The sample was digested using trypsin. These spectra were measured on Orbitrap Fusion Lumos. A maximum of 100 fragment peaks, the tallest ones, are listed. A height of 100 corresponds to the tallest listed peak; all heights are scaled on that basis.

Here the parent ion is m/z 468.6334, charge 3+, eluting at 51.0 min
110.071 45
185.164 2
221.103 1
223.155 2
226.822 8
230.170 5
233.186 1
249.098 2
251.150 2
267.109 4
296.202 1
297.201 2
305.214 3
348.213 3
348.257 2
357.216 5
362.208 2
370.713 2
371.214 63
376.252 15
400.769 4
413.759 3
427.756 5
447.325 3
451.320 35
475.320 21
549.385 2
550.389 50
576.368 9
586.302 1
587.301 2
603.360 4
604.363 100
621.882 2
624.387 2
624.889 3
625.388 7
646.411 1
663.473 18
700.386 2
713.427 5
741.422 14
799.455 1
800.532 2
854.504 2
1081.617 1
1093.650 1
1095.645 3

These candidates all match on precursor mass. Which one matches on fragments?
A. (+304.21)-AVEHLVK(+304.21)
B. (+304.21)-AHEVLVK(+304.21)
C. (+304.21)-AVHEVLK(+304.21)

(+304.21)-AVEHLVK(+304.21), option A.

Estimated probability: 99%
Peaks accounted for:
imm(H)	110.071
int. HL-CO	223.155
int. EH-H2O	249.098
int. HL	251.150
int. EH	267.109
intact tag	305.214
a1	348.257
b4-H2O^2	362.208
b4^2	371.214
b1	376.252
y4^2	400.769
b5^2	427.756
a2	447.325
y1	451.320
b2	475.320
y2	550.389
a3	576.368
b3	604.363
y3	663.473
a4	713.427
b4	741.422
y4	800.532
b5	854.504